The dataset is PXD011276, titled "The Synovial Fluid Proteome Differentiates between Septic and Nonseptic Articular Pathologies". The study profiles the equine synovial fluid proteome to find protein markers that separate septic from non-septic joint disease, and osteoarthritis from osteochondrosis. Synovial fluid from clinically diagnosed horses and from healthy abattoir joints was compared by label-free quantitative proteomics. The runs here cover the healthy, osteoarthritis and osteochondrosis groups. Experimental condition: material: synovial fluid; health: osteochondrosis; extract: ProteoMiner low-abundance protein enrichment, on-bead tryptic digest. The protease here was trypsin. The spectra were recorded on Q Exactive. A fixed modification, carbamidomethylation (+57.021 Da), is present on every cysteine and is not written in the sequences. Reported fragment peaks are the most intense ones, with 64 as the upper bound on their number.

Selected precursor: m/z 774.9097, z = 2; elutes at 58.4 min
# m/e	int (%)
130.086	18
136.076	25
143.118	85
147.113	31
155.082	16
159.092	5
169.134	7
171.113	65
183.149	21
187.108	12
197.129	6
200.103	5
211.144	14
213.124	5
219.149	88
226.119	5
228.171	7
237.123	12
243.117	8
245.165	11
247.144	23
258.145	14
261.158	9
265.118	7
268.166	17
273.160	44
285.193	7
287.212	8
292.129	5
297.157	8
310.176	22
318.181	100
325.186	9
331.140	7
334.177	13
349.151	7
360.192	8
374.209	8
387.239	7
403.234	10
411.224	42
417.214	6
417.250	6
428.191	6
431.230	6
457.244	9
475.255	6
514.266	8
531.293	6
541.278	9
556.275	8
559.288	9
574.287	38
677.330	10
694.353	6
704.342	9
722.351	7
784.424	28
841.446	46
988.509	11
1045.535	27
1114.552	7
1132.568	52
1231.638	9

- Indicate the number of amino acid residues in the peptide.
  Number of residues: 14.

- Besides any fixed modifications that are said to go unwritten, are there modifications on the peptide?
  Modifications to report: none.

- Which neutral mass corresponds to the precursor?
  1547.805 Da, found by subtracting 1.00728 from the m/z and multiplying the difference by 2.

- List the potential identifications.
  GIFVSGFGPLYTYK
Match probability: 0.99

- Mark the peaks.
  - 147.11: y1
- 310.18: y2
- 411.22: y3
- 574.29: y4
- 784.42: y6
- 841.45: y7
- 988.51: y8
- 1045.54: y9
- 1132.57: y10
- 1231.64: y11
- 171.11: b2
- 318.18: b3
- 417.25: b4
- 130.09: y1-NH3
- 556.28: y4-H2O
- 514.27: y9-H2O++
- 1114.55: y10-H2O
- 143.12: a2
- 155.08: int GP
- 183.15: int PL-CO
- 187.11: int VS
- 211.14: int PL
- 219.15: int FV-CO
- 237.12: int YT-CO
- 247.14: int FV
- 261.16: int IF
- 265.12: int YT
- 268.17: int GPL
- 292.13: int SGF
- 334.18: int FVS
- 349.15: int SGFG
- 374.21: int PLY
- 431.23: int GPLY
- 475.26: int PLYT
- 136.08: Y immonium

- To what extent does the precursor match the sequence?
  Calc. m/z 774.9085, error +1.6 ppm.

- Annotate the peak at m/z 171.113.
  m/z 171.113 = b2; the first 2 residues (GI), charge 1+.

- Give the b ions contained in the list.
  b2, b3 and b4.